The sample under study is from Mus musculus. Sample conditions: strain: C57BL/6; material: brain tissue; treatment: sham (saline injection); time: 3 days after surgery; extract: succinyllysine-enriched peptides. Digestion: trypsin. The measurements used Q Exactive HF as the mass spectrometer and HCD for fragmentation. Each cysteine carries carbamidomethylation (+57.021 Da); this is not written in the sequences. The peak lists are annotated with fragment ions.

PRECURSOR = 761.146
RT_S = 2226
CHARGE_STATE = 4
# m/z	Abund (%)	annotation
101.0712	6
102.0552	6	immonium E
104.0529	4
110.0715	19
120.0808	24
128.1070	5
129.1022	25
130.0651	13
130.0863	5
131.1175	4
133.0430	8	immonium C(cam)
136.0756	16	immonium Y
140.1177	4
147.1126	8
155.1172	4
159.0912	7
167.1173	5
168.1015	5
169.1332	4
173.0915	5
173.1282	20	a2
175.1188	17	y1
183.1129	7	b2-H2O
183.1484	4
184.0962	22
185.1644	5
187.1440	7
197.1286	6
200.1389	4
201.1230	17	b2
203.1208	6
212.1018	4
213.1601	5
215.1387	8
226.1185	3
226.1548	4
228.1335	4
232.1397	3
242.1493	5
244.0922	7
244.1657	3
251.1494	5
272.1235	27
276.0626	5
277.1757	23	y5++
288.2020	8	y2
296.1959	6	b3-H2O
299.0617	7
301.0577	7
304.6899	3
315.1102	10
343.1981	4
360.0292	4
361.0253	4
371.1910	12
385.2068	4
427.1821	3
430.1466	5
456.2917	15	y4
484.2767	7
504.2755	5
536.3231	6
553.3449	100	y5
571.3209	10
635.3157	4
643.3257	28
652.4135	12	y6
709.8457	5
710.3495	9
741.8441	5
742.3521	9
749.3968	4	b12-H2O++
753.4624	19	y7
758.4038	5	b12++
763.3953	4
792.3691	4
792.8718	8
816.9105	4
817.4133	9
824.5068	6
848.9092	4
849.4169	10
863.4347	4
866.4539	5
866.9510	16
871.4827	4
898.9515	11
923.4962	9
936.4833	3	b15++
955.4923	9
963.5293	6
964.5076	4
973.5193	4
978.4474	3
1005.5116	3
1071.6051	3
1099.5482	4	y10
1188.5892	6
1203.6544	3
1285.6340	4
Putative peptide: VTLEYRPVIDK(+100.02)TLNEADCATVPPAIR
Estimated confidence: fairly high
PTMs: succinylation on K11
Cleavages seen: 10 of 25
Observed mass: 3040.555 Da
Residues whose order the peaks leave open: V1-T2, L3-T12, L13-E15, D17-A19, P23-A24